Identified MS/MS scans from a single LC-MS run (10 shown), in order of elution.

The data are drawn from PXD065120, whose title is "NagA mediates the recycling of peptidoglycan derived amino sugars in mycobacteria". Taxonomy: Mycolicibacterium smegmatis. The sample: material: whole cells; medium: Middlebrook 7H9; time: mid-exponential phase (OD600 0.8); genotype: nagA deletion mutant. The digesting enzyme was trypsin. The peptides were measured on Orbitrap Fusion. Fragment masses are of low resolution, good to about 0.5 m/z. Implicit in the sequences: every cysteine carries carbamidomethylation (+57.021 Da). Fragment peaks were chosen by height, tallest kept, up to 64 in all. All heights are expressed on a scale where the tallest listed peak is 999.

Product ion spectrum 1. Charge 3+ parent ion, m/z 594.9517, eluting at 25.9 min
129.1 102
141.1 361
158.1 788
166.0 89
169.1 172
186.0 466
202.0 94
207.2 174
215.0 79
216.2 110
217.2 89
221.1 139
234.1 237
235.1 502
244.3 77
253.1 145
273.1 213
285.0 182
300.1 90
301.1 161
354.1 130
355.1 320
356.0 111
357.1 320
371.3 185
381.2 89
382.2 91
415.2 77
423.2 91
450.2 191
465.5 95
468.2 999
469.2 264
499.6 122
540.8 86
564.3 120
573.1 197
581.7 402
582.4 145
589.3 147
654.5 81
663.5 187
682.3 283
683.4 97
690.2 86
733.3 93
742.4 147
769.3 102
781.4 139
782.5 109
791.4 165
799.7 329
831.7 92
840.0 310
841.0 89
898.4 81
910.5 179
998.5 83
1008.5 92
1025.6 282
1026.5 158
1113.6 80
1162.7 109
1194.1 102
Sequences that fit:
1. NANSAYHDEVTLPHSK (confidence 99%)
PTMs: none; Monoisotopic mass: 1781.8333 Da
Identified fragments:
129.1 102 y1-H2O
141.1 361 none
158.1 788 a2
166.0 89 none
169.1 172 b2-NH3
186.0 466 b2
202.0 94 none
207.2 174 none
215.0 79 none
216.2 110 y2-H2O
217.2 89 none
221.1 139 none
234.1 237 y2
235.1 502 none
244.3 77 none
253.1 145 none
273.1 213 none
285.0 182 none
300.1 90 b3
301.1 161 none
354.1 130 y3-NH3
355.1 320 none
356.0 111 none
357.1 320 none
371.3 185 y3
381.2 89 none
382.2 91 none
415.2 77 none
423.2 91 none
450.2 191 y4-H2O
465.5 95 none
468.2 999 y4
469.2 264 y4 iso1
499.6 122 none
540.8 86 none
564.3 120 y5-NH3
573.1 197 none
581.7 402 y10++
582.4 145 none
589.3 147 parent-H2O+++
654.5 81 none
663.5 187 y11++
682.3 283 y6
683.4 97 y6 iso1
690.2 86 none
733.3 93 none
742.4 147 y13++
769.3 102 none
781.4 139 y7
782.5 109 none
791.4 165 none
799.7 329 y14++
831.7 92 none
840.0 310 none
841.0 89 none
898.4 81 none
910.5 179 y8
998.5 83 none
1008.5 92 none
1025.6 282 y9
1026.5 158 y9 iso1
1113.6 80 none
1162.7 109 y10
1194.1 102 none

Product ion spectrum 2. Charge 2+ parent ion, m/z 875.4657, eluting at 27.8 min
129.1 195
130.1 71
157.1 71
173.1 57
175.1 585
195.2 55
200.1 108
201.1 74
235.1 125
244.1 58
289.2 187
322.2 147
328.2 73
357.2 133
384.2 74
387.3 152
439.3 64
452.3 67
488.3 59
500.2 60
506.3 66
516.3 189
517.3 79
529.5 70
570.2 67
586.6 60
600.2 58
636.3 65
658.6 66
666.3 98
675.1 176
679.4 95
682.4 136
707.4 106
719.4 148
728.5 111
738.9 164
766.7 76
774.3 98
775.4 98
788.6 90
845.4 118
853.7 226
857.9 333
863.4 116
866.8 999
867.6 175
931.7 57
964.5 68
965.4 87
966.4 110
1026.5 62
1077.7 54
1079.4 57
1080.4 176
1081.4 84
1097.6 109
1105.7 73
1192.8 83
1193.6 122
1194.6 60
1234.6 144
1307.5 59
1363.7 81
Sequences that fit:
1. VTGGSPHAIREEELVR (confidence 99%)
PTMs: none; Monoisotopic mass: 1748.9169 Da
Identified fragments:
129.1 195 none
130.1 71 none
157.1 71 y1-H2O
173.1 57 a2
175.1 585 y1
195.2 55 none
200.1 108 none
201.1 74 none
235.1 125 none
244.1 58 none
289.2 187 none
322.2 147 none
328.2 73 none
357.2 133 none
384.2 74 b5-H2O
387.3 152 y3
439.3 64 none
452.3 67 none
488.3 59 none
500.2 60 none
506.3 66 none
516.3 189 y4
517.3 79 y4 iso1
529.5 70 none
570.2 67 none
586.6 60 none
600.2 58 none
636.3 65 b7
658.6 66 none
666.3 98 none
675.1 176 y11++
679.4 95 a8
682.4 136 b13++
707.4 106 b8
719.4 148 none
728.5 111 none
738.9 164 b14++
766.7 76 none
774.3 98 y6
775.4 98 y14++
788.6 90 b15++
845.4 118 none
853.7 226 none
857.9 333 none
863.4 116 none
866.8 999 parent-H2O++
867.6 175 none
931.7 57 none
964.5 68 none
965.4 87 none
966.4 110 none
1026.5 62 y8-NH3
1077.7 54 a11
1079.4 57 none
1080.4 176 none
1081.4 84 none
1097.6 109 y9-NH3
1105.7 73 b11
1192.8 83 none
1193.6 122 none
1194.6 60 none
1234.6 144 b12
1307.5 59 none
1363.7 81 b13

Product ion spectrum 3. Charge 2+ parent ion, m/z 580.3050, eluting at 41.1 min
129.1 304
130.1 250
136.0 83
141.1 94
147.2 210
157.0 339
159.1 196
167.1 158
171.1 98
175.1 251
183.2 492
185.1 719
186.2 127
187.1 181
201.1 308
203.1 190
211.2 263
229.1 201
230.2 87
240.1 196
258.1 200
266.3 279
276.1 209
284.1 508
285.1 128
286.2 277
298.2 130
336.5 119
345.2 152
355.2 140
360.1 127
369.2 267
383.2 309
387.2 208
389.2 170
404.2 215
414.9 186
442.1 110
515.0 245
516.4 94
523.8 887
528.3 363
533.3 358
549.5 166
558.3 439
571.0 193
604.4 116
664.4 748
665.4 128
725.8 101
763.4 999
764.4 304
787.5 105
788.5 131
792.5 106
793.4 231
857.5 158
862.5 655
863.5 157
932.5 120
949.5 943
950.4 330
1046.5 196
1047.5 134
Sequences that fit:
1. LPSVVMEQEK (confidence 99%)
PTMs: none; Monoisotopic mass: 1158.5955 Da
Identified fragments:
129.1 304 y1-H2O
130.1 250 none
136.0 83 none
141.1 94 none
147.2 210 y1
157.0 339 none
159.1 196 none
167.1 158 none
171.1 98 none
175.1 251 none
183.2 492 a2
185.1 719 none
186.2 127 none
187.1 181 none
201.1 308 none
203.1 190 none
211.2 263 b2
229.1 201 none
230.2 87 none
240.1 196 none
258.1 200 none
266.3 279 none
276.1 209 y2
284.1 508 none
285.1 128 none
286.2 277 none
298.2 130 b3
336.5 119 none
345.2 152 none
355.2 140 none
360.1 127 none
369.2 267 a4
383.2 309 none
387.2 208 y3-NH3
389.2 170 none
404.2 215 y3
414.9 186 none
442.1 110 none
515.0 245 none
516.4 94 none
523.8 887 y9++
528.3 363 none
533.3 358 y4
549.5 166 none
558.3 439 none
571.0 193 none
604.4 116 none
664.4 748 y5
665.4 128 y5 iso1
725.8 101 none
763.4 999 y6
764.4 304 y6 iso1
787.5 105 none
788.5 131 none
792.5 106 none
793.4 231 none
857.5 158 none
862.5 655 y7
863.5 157 y7 iso1
932.5 120 none
949.5 943 y8
950.4 330 y8 iso1
1046.5 196 y9
1047.5 134 y9 iso1

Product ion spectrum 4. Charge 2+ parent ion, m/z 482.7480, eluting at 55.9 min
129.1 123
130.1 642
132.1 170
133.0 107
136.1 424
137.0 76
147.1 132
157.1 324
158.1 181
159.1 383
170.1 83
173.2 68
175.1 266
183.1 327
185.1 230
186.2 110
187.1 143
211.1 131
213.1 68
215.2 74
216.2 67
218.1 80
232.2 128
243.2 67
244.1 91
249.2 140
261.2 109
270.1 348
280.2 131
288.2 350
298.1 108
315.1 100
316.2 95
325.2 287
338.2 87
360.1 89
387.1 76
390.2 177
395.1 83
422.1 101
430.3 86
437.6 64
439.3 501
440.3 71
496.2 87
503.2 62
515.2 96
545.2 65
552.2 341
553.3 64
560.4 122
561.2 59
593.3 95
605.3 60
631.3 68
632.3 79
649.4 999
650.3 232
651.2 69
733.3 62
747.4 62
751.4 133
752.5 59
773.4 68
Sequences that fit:
1. EWPITYR (confidence 99%)
PTMs: none; Monoisotopic mass: 963.4814 Da
Identified fragments:
129.1 123 none
130.1 642 none
132.1 170 none
133.0 107 none
136.1 424 imm Y
137.0 76 none
147.1 132 none
157.1 324 y1-H2O
158.1 181 none
159.1 383 imm W
170.1 83 none
173.2 68 none
175.1 266 y1
183.1 327 none
185.1 230 none
186.2 110 none
187.1 143 none
211.1 131 none
213.1 68 none
215.2 74 none
216.2 67 none
218.1 80 none
232.2 128 none
243.2 67 none
244.1 91 none
249.2 140 none
261.2 109 none
270.1 348 none
280.2 131 none
288.2 350 a2
298.1 108 b2-H2O
315.1 100 none
316.2 95 none
325.2 287 y5++
338.2 87 y2
360.1 89 none
387.1 76 none
390.2 177 none
395.1 83 b3-H2O
422.1 101 y3-NH3
430.3 86 none
437.6 64 none
439.3 501 y3
440.3 71 y3 iso1
496.2 87 none
503.2 62 none
515.2 96 none
545.2 65 none
552.2 341 y4
553.3 64 y4 iso1
560.4 122 none
561.2 59 none
593.3 95 none
605.3 60 none
631.3 68 y5-H2O
632.3 79 y5-NH3
649.4 999 y5
650.3 232 y5 iso1
651.2 69 none
733.3 62 none
747.4 62 none
751.4 133 none
752.5 59 none
773.4 68 none

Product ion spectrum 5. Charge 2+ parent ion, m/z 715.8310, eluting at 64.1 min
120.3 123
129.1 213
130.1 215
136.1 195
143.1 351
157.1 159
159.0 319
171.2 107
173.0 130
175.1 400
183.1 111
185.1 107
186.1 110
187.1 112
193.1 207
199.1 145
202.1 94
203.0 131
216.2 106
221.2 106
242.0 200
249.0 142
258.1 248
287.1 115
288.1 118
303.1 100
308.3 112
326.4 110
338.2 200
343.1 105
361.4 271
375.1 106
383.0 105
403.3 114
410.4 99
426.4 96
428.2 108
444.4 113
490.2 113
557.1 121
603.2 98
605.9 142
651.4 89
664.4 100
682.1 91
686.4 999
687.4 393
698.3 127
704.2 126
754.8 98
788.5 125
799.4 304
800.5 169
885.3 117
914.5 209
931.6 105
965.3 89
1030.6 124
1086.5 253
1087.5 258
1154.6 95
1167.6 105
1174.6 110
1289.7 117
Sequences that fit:
1. AADSGDDLPVEWR (confidence 99%)
PTMs: none; Monoisotopic mass: 1429.6474 Da
Identified fragments:
120.3 123 none
129.1 213 none
130.1 215 none
136.1 195 none
143.1 351 b2
157.1 159 y1-H2O
159.0 319 imm W
171.2 107 none
173.0 130 none
175.1 400 y1
183.1 111 none
185.1 107 none
186.1 110 none
187.1 112 none
193.1 207 none
199.1 145 none
202.1 94 none
203.0 131 none
216.2 106 none
221.2 106 none
242.0 200 none
249.0 142 none
258.1 248 b3
287.1 115 none
288.1 118 none
303.1 100 none
308.3 112 none
326.4 110 none
338.2 200 none
343.1 105 none
361.4 271 none
375.1 106 none
383.0 105 none
403.3 114 none
410.4 99 none
426.4 96 none
428.2 108 none
444.4 113 none
490.2 113 y3
557.1 121 none
603.2 98 none
605.9 142 none
651.4 89 none
664.4 100 none
682.1 91 none
686.4 999 y5
687.4 393 y5 iso1
698.3 127 none
704.2 126 none
754.8 98 none
788.5 125 none
799.4 304 y6
800.5 169 y6 iso1
885.3 117 none
914.5 209 y7
931.6 105 none
965.3 89 none
1030.6 124 none
1086.5 253 y9
1087.5 258 none
1154.6 95 none
1167.6 105 none
1174.6 110 none
1289.7 117 none

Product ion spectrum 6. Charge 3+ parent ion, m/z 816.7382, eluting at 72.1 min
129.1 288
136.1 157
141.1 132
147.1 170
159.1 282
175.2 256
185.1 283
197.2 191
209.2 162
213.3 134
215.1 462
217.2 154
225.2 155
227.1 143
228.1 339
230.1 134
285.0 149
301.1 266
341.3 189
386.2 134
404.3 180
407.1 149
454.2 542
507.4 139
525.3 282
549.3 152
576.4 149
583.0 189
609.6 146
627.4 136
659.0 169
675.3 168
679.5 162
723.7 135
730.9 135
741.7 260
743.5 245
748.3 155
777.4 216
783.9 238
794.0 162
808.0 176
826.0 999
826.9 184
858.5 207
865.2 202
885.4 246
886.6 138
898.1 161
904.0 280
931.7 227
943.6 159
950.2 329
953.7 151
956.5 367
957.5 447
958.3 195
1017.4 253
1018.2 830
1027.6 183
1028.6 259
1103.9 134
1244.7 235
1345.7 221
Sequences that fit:
1. ELGGDAVGVPAHTGDVDDLGAVVER (confidence 90%)
PTMs: none; Monoisotopic mass: 2447.1928 Da
Identified fragments:
129.1 288 none
136.1 157 none
141.1 132 none
147.1 170 none
159.1 282 none
175.2 256 y1
185.1 283 none
197.2 191 none
209.2 162 none
213.3 134 none
215.1 462 a2
217.2 154 none
225.2 155 b2-H2O
227.1 143 none
228.1 339 none
230.1 134 none
285.0 149 none
301.1 266 none
341.3 189 none
386.2 134 y3-NH3
404.3 180 none
407.1 149 none
454.2 542 b5-H2O
507.4 139 none
525.3 282 b6-H2O
549.3 152 none
576.4 149 none
583.0 189 none
609.6 146 none
627.4 136 none
659.0 169 none
675.3 168 none
679.5 162 none
723.7 135 none
730.9 135 none
741.7 260 none
743.5 245 y7
748.3 155 none
777.4 216 y15++
783.9 238 none
794.0 162 none
808.0 176 none
826.0 999 y16++
826.9 184 none
858.5 207 y8
865.2 202 none
885.4 246 none
886.6 138 none
898.1 161 none
904.0 280 y18++
931.7 227 none
943.6 159 none
950.2 329 none
953.7 151 y19++
956.5 367 y9-NH3
957.5 447 none
958.3 195 none
1017.4 253 none
1018.2 830 none
1027.6 183 none
1028.6 259 none
1103.9 134 y23++
1244.7 235 y12
1345.7 221 y13

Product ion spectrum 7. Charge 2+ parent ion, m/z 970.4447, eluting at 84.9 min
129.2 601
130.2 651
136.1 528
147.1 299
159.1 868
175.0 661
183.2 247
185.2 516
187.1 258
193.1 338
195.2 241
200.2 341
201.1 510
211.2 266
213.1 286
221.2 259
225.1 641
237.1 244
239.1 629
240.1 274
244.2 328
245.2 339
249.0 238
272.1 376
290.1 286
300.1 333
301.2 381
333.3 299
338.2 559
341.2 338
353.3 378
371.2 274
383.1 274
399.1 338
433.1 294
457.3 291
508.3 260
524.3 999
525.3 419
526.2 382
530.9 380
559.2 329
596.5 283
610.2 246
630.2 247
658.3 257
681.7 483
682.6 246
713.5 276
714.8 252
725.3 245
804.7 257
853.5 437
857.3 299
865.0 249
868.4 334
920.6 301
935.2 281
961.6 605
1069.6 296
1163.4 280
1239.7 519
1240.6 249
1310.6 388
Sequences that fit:
1. HTDFEAGLTDTIDWYR (confidence 99%)
PTMs: none; Monoisotopic mass: 1938.8748 Da
Identified fragments:
129.2 601 none
130.2 651 none
136.1 528 imm Y
147.1 299 none
159.1 868 imm W
175.0 661 y1
183.2 247 none
185.2 516 none
187.1 258 none
193.1 338 none
195.2 241 none
200.2 341 none
201.1 510 none
211.2 266 a2
213.1 286 none
221.2 259 b2-H2O
225.1 641 none
237.1 244 none
239.1 629 b2
240.1 274 none
244.2 328 none
245.2 339 none
249.0 238 none
272.1 376 none
290.1 286 none
300.1 333 none
301.2 381 none
333.3 299 none
338.2 559 y2
341.2 338 none
353.3 378 none
371.2 274 none
383.1 274 none
399.1 338 none
433.1 294 none
457.3 291 none
508.3 260 none
524.3 999 y3
525.3 419 y3 iso1
526.2 382 none
530.9 380 none
559.2 329 none
596.5 283 none
610.2 246 none
630.2 247 b5
658.3 257 none
681.7 483 none
682.6 246 none
713.5 276 none
714.8 252 none
725.3 245 none
804.7 257 none
853.5 437 y6
857.3 299 none
865.0 249 none
868.4 334 none
920.6 301 none
935.2 281 none
961.6 605 parent-H2O++
1069.6 296 y8
1163.4 280 none
1239.7 519 y10
1240.6 249 y10 iso1
1310.6 388 y11

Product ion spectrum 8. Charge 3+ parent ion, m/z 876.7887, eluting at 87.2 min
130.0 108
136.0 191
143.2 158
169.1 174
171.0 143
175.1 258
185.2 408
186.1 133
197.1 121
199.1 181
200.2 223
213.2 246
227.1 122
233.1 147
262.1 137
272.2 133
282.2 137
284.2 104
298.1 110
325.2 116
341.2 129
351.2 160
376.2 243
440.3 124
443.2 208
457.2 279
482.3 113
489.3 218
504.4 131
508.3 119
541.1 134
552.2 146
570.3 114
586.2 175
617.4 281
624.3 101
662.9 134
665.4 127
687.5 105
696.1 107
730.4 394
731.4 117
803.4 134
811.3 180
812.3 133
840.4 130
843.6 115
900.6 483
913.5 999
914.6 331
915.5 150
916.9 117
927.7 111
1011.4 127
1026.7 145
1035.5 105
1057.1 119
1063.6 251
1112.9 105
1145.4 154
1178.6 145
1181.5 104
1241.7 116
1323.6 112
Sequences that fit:
1. GLTYSPTGALLAAPTTSLPETPQGER (confidence 90%)
PTMs: none; Monoisotopic mass: 2627.3443 Da
Identified fragments:
130.0 108 none
136.0 191 imm Y
143.2 158 a2
169.1 174 none
171.0 143 b2
175.1 258 y1
185.2 408 none
186.1 133 none
197.1 121 none
199.1 181 none
200.2 223 none
213.2 246 none
227.1 122 none
233.1 147 none
262.1 137 none
272.2 133 b3
282.2 137 none
284.2 104 none
298.1 110 none
325.2 116 none
341.2 129 none
351.2 160 none
376.2 243 none
440.3 124 none
443.2 208 none
457.2 279 y8++
482.3 113 none
489.3 218 y4
504.4 131 none
508.3 119 none
541.1 134 none
552.2 146 none
570.3 114 none
586.2 175 y5
617.4 281 none
624.3 101 none
662.9 134 none
665.4 127 none
687.5 105 y6
696.1 107 none
730.4 394 none
731.4 117 none
803.4 134 none
811.3 180 none
812.3 133 none
840.4 130 none
843.6 115 none
900.6 483 none
913.5 999 y8
914.6 331 y8 iso1
915.5 150 none
916.9 117 none
927.7 111 none
1011.4 127 none
1026.7 145 y9
1035.5 105 none
1057.1 119 none
1063.6 251 none
1112.9 105 none
1145.4 154 b12
1178.6 145 none
1181.5 104 none
1241.7 116 none
1323.6 112 none

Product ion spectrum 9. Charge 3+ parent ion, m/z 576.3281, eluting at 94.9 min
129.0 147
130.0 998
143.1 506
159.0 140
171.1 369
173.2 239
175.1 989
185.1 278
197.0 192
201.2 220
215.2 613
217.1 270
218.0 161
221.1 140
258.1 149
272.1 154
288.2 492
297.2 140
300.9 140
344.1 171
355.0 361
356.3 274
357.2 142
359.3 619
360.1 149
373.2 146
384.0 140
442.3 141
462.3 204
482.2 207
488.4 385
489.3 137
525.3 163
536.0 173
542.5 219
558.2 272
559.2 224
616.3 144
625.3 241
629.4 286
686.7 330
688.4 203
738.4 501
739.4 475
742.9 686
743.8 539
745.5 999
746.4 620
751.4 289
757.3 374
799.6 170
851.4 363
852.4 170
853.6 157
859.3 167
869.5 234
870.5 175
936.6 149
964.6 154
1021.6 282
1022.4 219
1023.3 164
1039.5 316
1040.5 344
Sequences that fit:
1. ELLDRELLGISEALR (confidence 99%)
PTMs: none; Monoisotopic mass: 1725.9625 Da
Identified fragments:
129.0 147 none
130.0 998 none
143.1 506 none
159.0 140 none
171.1 369 none
173.2 239 none
175.1 989 y1
185.1 278 none
197.0 192 none
201.2 220 none
215.2 613 a2
217.1 270 none
218.0 161 none
221.1 140 none
258.1 149 none
272.1 154 none
288.2 492 y2
297.2 140 none
300.9 140 none
344.1 171 none
355.0 361 none
356.3 274 none
357.2 142 none
359.3 619 y3
360.1 149 y3 iso1
373.2 146 y7++
384.0 140 none
442.3 141 none
462.3 204 none
482.2 207 none
488.4 385 y4
489.3 137 y4 iso1
525.3 163 none
536.0 173 none
542.5 219 none
558.2 272 none
559.2 224 none
616.3 144 none
625.3 241 none
629.4 286 none
686.7 330 y12++
688.4 203 y6
738.4 501 b6-H2O
739.4 475 none
742.9 686 y13++
743.8 539 none
745.5 999 y7
746.4 620 y7 iso1
751.4 289 none
757.3 374 none
799.6 170 y14++
851.4 363 none
852.4 170 none
853.6 157 none
859.3 167 none
869.5 234 b7
870.5 175 none
936.6 149 none
964.6 154 b8-H2O
1021.6 282 b9-H2O
1022.4 219 b9-H2O iso1
1023.3 164 none
1039.5 316 b9
1040.5 344 none

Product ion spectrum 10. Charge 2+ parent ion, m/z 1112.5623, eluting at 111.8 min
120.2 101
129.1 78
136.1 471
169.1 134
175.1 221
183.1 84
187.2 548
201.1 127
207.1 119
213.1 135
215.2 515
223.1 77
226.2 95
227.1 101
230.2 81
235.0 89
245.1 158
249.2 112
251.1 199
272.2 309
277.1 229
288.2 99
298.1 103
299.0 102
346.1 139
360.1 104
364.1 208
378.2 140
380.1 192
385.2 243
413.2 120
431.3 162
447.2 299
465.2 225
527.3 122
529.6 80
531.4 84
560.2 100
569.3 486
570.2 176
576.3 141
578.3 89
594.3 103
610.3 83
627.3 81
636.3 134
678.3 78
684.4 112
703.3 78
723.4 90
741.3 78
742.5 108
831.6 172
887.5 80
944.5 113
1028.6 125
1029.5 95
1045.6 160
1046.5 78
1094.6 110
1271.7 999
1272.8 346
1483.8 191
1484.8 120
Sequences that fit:
1. TLYSFEPDPETLFDALLPR (confidence 99%)
PTMs: none; Monoisotopic mass: 2223.1100 Da
Identified fragments:
120.2 101 imm F
129.1 78 none
136.1 471 imm Y
169.1 134 none
175.1 221 y1
183.1 84 none
187.2 548 a2
201.1 127 none
207.1 119 none
213.1 135 none
215.2 515 b2
223.1 77 none
226.2 95 none
227.1 101 none
230.2 81 none
235.0 89 none
245.1 158 none
249.2 112 none
251.1 199 none
272.2 309 y2
277.1 229 none
288.2 99 none
298.1 103 none
299.0 102 none
346.1 139 none
360.1 104 b3-H2O
364.1 208 none
378.2 140 b3
380.1 192 none
385.2 243 y3
413.2 120 none
431.3 162 none
447.2 299 b4-H2O
465.2 225 b4
527.3 122 none
529.6 80 none
531.4 84 none
560.2 100 none
569.3 486 y5
570.2 176 y5 iso1
576.3 141 none
578.3 89 none
594.3 103 b5-H2O
610.3 83 none
627.3 81 none
636.3 134 y11++
678.3 78 none
684.4 112 y6
703.3 78 none
723.4 90 b6-H2O
741.3 78 b6
742.5 108 y13++
831.6 172 y7
887.5 80 none
944.5 113 y8
1028.6 125 y9-NH3
1029.5 95 y9-NH3 iso1
1045.6 160 y9
1046.5 78 y9 iso1
1094.6 110 none
1271.7 999 y11
1272.8 346 y11 iso1
1483.8 191 y13
1484.8 120 y13 iso1